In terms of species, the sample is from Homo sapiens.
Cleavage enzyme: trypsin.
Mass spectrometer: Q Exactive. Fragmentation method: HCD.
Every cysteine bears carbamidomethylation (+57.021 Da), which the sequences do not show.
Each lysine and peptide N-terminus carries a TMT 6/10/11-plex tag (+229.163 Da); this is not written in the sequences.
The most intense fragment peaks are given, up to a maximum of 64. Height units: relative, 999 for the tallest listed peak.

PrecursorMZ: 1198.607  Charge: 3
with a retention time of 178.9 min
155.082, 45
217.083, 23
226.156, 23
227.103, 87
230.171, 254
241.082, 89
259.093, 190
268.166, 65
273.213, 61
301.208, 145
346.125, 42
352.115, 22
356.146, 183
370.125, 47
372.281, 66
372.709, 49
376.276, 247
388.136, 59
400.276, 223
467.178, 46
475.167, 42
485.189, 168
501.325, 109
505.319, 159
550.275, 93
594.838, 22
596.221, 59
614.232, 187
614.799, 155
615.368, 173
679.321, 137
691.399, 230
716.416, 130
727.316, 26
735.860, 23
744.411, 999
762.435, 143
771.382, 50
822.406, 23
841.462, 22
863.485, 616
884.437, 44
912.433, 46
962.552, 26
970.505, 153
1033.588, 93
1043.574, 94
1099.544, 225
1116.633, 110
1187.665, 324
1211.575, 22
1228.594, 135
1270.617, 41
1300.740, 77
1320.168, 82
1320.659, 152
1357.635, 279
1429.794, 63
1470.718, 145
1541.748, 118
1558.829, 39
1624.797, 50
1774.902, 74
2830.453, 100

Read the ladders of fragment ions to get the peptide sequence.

For the precursor at m/z 1198.607 in charge state 3+, the neutral mass is 3592.799 Da.

In the y series, reading runs from the C-terminus and begins at water plus a proton (19.018):
y1 376.276: +357.258 = K(+229.16)
y2 505.319: +129.043 = E
y3 691.399: +186.080 = W
y4 762.435: +71.036 = A
y5 863.485: +101.050 = T
y6 962.552: +99.067 = V
y7 1033.588: +71.036 = A
From: last y ion; to: whole peptide (MH+); difference: 2560.22 = a gap of unknown composition

b series, N-terminal end first, starting from the mass of a proton (1.007):
b1 301.208: +300.201 = A with the terminal +229.16
b2 400.276: +99.068 = V
b3 501.325: +101.049 = T
b4 615.368: +114.043 = N
b5 744.411: +129.043 = E
b6 841.462: +97.051 = P
b7 970.505: +129.043 = E
b8 1099.544: +129.039 = E
b9 1228.594: +129.050 = E
b10 1357.635: +129.041 = E
b11 1470.718: +113.083 = L/I
b12 1541.748: +71.030 = A

Between the cleavages of b 1541.748 and y 1033.588, by the precursor mass: 1019.48 = a gap of unknown composition

From these steps alone: AVTNEPEEEELA[1019.48 Da]AVTAWEK. L = Leu or Ile.

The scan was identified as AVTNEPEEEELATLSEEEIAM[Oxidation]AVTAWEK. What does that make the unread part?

- TLSEEEIAM[Oxidation]: calculated 1019.448, observed 1019.48
The whole peptide comes to 3592.775 Da, against 3592.799 measured.

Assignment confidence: good, 90%
Marked peaks: b5 = 744.411, y5 = 863.485, y9-CH4SO = 1187.665, b10 = 1357.635, cleaved tag = 230.171, y1 = 376.276, y3 = 691.399, b8 = 1099.544, b2 = 400.276, internal EE = 259.093, internal PEEEE = 614.232, internal EPE = 356.146, b4 = 615.368, internal EPEE = 485.189, y2 = 505.319, b7 = 970.505, b11 = 1470.718, b1 = 301.208, y4 = 762.435, b9 = 1228.594, a5 = 716.416, b12 = 1541.748, y8-CH4SO = 1116.633, b3 = 501.325, y7 = 1033.588, internal EE-H2O = 241.082, internal EP = 227.103, y10-CH4SO = 1300.740, y14-CH4SO = 1774.902, a2 = 372.281, y11-CH4SO = 1429.794, a1 = 273.213, internal EEE = 388.136, b13-H2O = 1624.797, internal EEE-H2O = 370.125, internal SEEE = 475.167, internal SEE = 346.125, y12-CH4SO = 1558.829, internal PEEEEL = 727.316, y6 = 962.552, internal SE = 217.083, b6 = 841.462, b9-NH3 = 1211.575